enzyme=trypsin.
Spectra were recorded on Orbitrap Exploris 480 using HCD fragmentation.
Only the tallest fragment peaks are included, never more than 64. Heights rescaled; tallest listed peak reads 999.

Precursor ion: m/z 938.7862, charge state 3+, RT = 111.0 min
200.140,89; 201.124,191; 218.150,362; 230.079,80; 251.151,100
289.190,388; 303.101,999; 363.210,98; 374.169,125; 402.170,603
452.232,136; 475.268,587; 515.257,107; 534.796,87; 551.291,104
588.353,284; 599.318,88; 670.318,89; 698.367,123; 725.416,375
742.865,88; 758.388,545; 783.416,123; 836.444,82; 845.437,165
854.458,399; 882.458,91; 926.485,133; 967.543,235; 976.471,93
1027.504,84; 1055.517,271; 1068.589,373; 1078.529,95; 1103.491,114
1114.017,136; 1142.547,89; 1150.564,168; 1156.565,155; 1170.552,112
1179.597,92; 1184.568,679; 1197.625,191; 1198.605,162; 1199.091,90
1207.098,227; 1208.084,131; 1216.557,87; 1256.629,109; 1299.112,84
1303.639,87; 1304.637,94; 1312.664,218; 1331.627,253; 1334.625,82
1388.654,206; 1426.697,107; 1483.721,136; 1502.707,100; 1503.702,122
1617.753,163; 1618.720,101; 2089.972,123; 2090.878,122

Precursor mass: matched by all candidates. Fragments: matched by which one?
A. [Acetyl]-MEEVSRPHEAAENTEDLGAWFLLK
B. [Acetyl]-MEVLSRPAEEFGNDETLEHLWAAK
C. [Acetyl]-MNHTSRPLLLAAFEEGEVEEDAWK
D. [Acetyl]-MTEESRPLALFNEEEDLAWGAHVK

(B)
Compare the matched b and y ions: 3 for A, 34 for B, 1 for C and 2 for D.

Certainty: 0.99
Fragment ions: 200.140 y2-H2O, 201.124 y2-NH3, 218.150 y2, 230.079 internal ND, 251.151 internal HL, 289.190 y3, 303.101 b2, 363.210 y6 2+, 374.169 a3, 402.170 b3, 475.268 y4, 515.257 b4, 534.796 y9 2+, 588.353 y5, 599.318 y10 2+, 725.416 y6, 758.388 b6, 836.444 y7-H2O, 854.458 y7, 926.485 b8, 967.543 y8, 1055.517 b9, 1068.589 y9, 1114.017 b19 2+, 1150.564 y20 2+, 1156.565 a10, 1170.552 b20 2+, 1179.597 y10-H2O, 1184.568 b10, 1197.625 y10, 1198.605 y21-NH3 2+, 1207.098 y21 2+, 1256.629 y22 2+, 1299.112 b22 2+, 1303.639 a11, 1304.637 a11 13C, 1312.664 y11, 1331.627 b11, 1334.625 b23 2+, 1388.654 b12, 1426.697 y12, 1483.721 y13, 1502.707 b13, 1503.702 b13 13C, 1617.753 b14, 2089.972 b18